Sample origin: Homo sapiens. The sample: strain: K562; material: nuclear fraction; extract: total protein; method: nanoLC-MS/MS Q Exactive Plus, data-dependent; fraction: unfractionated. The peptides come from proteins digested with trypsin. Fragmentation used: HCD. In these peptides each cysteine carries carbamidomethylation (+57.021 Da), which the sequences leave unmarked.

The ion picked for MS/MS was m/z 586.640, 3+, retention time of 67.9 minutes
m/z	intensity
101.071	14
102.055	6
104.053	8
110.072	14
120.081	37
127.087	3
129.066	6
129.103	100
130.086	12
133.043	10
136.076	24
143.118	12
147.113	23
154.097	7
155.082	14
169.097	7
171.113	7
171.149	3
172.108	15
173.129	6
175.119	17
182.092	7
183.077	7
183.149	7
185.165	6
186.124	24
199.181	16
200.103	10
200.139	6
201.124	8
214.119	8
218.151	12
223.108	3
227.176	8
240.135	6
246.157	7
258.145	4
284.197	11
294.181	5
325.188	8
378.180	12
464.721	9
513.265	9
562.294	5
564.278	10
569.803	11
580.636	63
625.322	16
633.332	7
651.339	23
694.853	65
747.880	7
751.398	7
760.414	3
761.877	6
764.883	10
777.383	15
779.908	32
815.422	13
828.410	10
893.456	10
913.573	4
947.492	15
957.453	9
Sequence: QAGLSYIRYSQICAK
Conf.: 0.99
Calculated monoisotopic mass: 1756.8930 Da
Intensity explained: 61%
Bonds covered: 10 of 14
What each peak is: 129.103 y1-H2O, 694.853 y11++, 580.636 precursor-H2O+++, 779.908 y13++, 136.076 immonium Y, 147.113 y1, 651.339 y10++, 625.322 b11-H2O++, 172.108 a2, 101.071 a1, 815.422 y14++, 378.180 y3, 143.118 internal GL-CO, 130.086 y1-NH3, 218.151 y2, 569.803 y9++, 200.103 b2, 133.043 immonium C(cam), 513.265 y8++, 201.124 y2-NH3, 182.092 b2-H2O, 171.113 internal GL, 751.398 y12++, 183.077 b2-NH3, 200.139 y2-H2O, 240.135 internal GLS-H2O, 761.877 b13-H2O++, 129.066 internal AG, 258.145 internal GLS